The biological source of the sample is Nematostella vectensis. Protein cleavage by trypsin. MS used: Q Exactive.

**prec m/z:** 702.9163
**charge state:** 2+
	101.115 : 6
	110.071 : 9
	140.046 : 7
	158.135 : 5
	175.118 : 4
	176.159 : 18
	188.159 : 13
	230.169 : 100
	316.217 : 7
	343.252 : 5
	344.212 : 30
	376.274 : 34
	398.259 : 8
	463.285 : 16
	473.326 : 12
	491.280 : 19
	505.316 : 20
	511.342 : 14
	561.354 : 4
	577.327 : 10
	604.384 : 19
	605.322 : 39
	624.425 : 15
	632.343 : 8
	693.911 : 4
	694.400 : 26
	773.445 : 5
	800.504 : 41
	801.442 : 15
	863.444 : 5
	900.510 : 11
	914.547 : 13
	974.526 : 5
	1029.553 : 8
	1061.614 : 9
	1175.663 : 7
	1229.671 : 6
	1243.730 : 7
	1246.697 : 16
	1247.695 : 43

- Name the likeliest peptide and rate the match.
  1) [TMT6plex]-NFNPVVEK[TMT6plex], probability 99%

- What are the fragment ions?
  230.169 tag ion, 800.504 y5, 605.322 b3, 376.274 y1, 344.212 b1, 694.400 precursor-NH3++, 505.316 y2, 491.280 b2, 604.384 y3, 463.285 a2, 801.442 b5, 914.547 y6, 900.510 b6, 577.327 a3, 1061.614 y7, 1029.553 b7, 316.217 a1, 773.445 a5, 693.911 precursor-H2O++

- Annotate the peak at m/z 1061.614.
  The peak at m/z 1061.614 is y7: the last 7 residues (FNPVVEK), charge 1+.

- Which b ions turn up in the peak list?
  b1, b2, b3, b5, b6 and b7.

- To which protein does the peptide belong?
  M-phase phosphoprotein 6 (NEMVEDRAFT_v1g189707, A7SGT0), residues 82 to 89.

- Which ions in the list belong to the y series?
  y1, y2, y3, y5, y6 and y7.